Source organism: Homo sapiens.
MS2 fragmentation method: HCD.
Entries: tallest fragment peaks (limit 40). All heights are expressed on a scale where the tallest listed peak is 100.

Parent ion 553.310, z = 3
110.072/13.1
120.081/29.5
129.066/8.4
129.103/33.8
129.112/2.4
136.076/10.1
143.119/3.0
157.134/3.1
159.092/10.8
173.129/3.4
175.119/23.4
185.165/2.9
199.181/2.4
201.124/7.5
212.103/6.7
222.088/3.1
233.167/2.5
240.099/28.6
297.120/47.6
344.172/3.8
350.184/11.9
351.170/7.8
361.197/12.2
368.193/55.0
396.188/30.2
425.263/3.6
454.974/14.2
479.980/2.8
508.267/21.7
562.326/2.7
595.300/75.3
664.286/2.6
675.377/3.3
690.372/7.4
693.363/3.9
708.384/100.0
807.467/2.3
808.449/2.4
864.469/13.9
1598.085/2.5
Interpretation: [Acetyl]-RIPKEQGVLSFWR
Estimated confidence: 99%
Modifications: acetylation on the N-terminus; Chemical formula: C77H120N22O19; Intensity explained: 50%; Measured neutral mass: 1656.908 Da; Residues whose order the peaks leave open: R1-Q6, G7-V8
Fragment annotation:
120.081: imm. F
159.092: imm. W
173.129: int(LS-CO)
175.119: y1
201.124: int(LS)
344.172: y2-NH3
361.197: y2
508.267: y3
595.300: y4
690.372: y5-H2O
708.384: y5
864.469: y7